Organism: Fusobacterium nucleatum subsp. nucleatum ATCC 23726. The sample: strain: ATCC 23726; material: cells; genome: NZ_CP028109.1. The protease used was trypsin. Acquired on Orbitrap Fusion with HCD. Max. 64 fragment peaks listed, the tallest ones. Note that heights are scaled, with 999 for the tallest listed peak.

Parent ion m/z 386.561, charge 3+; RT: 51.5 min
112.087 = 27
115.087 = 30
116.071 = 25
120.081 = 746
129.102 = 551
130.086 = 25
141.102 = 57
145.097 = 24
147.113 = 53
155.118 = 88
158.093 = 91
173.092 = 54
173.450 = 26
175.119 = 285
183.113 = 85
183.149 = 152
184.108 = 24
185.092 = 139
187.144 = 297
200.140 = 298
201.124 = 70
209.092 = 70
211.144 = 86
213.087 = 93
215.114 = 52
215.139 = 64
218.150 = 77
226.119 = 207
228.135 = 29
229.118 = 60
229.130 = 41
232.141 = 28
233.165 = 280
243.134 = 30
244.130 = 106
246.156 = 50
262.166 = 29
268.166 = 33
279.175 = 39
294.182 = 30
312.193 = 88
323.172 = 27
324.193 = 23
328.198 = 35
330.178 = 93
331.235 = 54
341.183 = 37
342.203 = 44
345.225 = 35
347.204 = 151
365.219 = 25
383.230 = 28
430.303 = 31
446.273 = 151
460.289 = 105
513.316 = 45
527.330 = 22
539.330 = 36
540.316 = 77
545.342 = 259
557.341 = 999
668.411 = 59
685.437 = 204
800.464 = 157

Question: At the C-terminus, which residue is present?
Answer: R, arginine.

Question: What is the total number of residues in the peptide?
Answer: Number of residues: 10.

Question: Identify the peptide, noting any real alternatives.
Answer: IFPDKPITAR
Assignment confidence: 99%
Also possible: none close

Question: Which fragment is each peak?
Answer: 112.087 is imm R-NH3; 120.081 is imm F; 145.097 is int TA-CO; 158.093 is y1-NH3; 173.092 is int TA; 175.119 is y1; 183.149 is int PI-CO; 185.092 is int PD-CO; 187.144 is int IT-CO; 211.144 is int PI; 213.087 is int PD; 215.139 is int IT; 229.130 is y2-NH3; 233.165 is a2; 244.130 is int DK; 246.156 is y2; 279.175 is y5^2; 294.182 is int PIT-H2O; 312.193 is int PIT; 330.178 is y3-NH3; 341.183 is b6-NH3^2; 347.204 is y3; 383.230 is int PITA; 460.289 is y4; 539.330 is y5-H2O; 540.316 is y5-NH3; 557.341 is y5; 668.411 is y6-NH3; 685.437 is y6; 800.464 is y7

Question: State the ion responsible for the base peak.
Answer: The peak at m/z 557.341 is y5: the last 5 residues (PITAR), charge 1+.

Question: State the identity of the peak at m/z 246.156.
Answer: m/z 246.156 = y2; the last 2 residues (AR), charge 1+.

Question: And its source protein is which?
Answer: Large ribosomal subunit protein uL16 (rplP, Q8RIG2), residues 68 to 77.

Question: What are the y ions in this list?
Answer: y1, y2, y3, y4, y5, y6 and y7.